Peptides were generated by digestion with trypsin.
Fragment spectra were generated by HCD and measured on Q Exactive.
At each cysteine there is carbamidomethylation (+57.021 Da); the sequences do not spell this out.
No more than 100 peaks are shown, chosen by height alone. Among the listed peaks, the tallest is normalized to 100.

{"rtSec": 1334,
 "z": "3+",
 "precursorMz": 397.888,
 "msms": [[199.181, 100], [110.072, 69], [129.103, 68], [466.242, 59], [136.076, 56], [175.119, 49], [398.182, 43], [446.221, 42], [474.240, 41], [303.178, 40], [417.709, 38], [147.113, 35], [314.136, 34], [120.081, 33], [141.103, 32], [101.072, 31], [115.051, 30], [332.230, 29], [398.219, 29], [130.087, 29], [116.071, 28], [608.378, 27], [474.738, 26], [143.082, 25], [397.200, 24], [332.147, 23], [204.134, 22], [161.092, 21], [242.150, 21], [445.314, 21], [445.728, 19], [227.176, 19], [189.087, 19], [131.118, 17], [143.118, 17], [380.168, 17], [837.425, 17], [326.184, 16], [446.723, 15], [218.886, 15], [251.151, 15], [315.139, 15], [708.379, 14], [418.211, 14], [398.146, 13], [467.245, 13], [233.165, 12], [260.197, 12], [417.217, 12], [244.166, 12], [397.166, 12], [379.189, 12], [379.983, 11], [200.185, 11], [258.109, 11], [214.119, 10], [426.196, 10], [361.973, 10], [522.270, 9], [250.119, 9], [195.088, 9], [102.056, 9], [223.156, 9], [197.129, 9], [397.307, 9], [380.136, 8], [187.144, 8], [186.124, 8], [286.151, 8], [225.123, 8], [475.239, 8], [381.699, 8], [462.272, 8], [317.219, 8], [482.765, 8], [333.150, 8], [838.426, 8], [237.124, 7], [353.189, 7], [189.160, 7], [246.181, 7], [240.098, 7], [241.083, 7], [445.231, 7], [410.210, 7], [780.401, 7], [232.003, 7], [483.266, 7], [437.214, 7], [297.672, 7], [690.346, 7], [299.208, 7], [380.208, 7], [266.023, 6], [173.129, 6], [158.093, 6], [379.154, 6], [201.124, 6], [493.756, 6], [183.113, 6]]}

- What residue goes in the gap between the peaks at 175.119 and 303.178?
  With a residue mass of 128.059, glutamine (Q) matches the gap of 128.059.

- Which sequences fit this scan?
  {"LLQEK(gg)YQR": "99%"}

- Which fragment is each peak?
  101.072  imm. Q
102.056  imm. E
136.076  imm. Y
158.093  y1-NH3
175.119  y1
199.181  a2
200.185  a2 13C
227.176  b2
286.151  y2-NH3
303.178  y2
410.210  y5-H2O 2+
466.242  y3
467.245  y3 13C
474.240  y6-H2O 2+
474.738  y6-H2O 2+ 13C
475.239  y6-H2O 2+ 13C2
708.379  y4
837.425  y5
838.426  y5 13C